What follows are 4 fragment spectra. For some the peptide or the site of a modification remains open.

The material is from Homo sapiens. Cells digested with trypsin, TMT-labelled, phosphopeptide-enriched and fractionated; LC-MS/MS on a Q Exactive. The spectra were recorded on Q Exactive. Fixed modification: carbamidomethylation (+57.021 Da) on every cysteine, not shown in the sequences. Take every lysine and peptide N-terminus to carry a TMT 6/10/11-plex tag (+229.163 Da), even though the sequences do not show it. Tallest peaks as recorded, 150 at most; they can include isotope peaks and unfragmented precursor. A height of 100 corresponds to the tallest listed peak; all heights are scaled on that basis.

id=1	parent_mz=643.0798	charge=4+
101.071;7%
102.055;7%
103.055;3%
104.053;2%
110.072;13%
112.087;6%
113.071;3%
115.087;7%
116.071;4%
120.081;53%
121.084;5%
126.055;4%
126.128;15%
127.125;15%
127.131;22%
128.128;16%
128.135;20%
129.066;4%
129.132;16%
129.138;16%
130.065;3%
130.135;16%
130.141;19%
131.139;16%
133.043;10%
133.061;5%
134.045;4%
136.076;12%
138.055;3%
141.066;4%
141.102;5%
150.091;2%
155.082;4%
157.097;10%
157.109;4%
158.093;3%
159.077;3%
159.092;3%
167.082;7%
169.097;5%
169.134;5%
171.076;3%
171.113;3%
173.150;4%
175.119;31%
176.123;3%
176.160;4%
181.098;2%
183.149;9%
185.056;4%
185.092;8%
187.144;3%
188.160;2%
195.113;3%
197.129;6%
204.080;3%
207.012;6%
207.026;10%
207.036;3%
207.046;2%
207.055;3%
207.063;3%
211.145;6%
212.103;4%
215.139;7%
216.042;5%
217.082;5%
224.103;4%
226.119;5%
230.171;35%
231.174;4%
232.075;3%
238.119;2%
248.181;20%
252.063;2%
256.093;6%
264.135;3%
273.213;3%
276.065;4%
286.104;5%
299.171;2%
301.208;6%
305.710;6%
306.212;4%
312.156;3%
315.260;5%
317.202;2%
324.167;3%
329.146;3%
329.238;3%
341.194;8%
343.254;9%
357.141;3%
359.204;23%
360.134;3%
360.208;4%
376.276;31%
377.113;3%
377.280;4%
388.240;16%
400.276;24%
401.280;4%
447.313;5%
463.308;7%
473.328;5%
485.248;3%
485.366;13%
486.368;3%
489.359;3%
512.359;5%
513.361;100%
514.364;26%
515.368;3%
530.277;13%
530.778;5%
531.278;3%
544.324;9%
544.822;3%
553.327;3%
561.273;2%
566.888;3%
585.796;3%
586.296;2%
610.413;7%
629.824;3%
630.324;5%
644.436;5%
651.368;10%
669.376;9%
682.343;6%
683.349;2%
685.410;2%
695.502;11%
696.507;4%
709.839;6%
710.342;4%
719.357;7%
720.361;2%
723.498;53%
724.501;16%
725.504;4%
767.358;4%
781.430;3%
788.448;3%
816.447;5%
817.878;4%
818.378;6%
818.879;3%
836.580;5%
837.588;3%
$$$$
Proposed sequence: no peptide assigned

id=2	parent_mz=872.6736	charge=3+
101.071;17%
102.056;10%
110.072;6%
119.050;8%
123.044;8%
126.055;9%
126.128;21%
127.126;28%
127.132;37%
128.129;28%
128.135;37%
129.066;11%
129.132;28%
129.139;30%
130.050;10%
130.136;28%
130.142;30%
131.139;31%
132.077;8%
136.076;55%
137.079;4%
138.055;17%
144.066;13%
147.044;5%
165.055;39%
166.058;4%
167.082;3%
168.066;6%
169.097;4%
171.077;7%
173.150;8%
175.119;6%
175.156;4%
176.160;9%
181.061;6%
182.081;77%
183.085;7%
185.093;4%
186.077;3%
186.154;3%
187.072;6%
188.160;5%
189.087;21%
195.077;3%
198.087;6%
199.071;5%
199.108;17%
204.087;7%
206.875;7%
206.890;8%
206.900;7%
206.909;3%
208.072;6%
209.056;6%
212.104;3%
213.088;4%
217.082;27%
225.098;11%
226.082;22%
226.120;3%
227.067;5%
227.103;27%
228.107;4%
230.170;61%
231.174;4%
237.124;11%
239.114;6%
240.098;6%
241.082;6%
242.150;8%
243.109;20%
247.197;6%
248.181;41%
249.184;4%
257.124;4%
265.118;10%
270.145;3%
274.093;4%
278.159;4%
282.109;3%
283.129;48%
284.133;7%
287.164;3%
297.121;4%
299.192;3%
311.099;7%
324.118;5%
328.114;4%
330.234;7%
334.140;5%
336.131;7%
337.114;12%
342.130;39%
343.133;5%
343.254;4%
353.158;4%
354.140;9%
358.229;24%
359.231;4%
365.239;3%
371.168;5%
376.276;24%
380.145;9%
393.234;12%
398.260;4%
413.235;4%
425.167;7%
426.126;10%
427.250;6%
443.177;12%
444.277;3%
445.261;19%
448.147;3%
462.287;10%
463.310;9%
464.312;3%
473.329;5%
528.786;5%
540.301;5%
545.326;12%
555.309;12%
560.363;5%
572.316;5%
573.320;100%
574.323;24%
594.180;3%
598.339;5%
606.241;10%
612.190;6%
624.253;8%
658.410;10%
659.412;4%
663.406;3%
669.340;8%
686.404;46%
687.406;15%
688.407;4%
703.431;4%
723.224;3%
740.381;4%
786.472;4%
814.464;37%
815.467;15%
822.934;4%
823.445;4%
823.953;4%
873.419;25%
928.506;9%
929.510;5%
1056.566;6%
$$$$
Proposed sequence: unidentified

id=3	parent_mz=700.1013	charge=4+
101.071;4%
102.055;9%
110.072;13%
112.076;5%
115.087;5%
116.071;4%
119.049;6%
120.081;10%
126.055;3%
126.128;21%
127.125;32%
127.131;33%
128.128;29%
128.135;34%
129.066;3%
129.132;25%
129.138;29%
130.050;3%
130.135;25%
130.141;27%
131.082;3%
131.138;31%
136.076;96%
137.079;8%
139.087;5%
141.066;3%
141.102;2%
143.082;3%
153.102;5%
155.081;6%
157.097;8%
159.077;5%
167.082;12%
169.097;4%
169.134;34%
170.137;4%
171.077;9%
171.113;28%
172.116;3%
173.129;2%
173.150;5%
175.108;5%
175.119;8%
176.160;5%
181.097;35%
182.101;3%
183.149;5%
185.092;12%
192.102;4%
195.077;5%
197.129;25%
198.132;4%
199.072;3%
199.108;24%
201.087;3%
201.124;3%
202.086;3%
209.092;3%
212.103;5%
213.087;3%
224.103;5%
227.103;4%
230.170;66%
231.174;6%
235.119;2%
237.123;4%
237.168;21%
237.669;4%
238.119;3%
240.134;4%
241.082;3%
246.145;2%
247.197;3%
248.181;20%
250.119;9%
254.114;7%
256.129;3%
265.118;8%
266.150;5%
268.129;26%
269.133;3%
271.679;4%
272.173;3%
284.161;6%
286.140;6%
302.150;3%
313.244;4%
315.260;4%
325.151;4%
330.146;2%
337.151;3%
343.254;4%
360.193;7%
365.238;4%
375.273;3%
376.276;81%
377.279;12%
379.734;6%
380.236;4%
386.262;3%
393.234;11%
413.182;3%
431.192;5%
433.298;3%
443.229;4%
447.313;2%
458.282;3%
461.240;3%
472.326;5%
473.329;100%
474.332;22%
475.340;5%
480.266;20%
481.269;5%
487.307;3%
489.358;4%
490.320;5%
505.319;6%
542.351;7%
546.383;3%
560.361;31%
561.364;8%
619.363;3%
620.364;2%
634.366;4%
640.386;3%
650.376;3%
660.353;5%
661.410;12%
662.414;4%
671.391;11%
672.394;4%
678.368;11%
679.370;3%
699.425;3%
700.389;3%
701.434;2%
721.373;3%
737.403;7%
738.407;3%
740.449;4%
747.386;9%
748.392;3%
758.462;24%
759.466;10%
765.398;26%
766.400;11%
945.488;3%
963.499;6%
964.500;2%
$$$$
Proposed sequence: none found

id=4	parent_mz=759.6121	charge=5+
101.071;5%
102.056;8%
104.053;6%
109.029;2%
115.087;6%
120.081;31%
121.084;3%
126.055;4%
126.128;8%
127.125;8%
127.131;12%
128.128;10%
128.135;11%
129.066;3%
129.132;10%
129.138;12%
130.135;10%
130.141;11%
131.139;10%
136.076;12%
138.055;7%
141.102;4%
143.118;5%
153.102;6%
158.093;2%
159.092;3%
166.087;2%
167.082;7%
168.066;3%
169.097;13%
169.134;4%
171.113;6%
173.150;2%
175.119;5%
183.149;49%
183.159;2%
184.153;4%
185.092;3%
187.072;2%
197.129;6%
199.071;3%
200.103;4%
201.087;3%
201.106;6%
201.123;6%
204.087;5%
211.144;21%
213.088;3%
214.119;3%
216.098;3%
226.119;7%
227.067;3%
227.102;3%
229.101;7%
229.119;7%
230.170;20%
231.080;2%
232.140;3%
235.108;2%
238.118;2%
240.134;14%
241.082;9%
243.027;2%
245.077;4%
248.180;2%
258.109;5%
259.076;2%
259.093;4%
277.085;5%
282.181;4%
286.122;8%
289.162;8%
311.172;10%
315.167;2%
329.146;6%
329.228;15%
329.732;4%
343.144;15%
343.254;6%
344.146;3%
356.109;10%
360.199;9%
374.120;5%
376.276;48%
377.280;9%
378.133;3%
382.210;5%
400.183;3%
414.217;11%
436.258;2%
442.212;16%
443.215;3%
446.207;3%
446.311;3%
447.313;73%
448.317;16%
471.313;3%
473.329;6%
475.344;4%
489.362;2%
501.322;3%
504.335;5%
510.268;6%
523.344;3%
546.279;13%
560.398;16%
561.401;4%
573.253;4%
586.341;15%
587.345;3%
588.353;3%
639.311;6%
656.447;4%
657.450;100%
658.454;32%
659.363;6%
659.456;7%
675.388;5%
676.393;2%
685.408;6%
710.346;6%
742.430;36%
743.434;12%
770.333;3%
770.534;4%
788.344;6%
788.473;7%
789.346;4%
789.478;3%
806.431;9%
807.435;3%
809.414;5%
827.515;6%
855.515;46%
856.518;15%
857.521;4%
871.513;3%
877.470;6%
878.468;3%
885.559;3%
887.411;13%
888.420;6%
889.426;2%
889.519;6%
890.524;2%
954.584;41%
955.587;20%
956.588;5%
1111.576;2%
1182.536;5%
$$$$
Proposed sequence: no confident match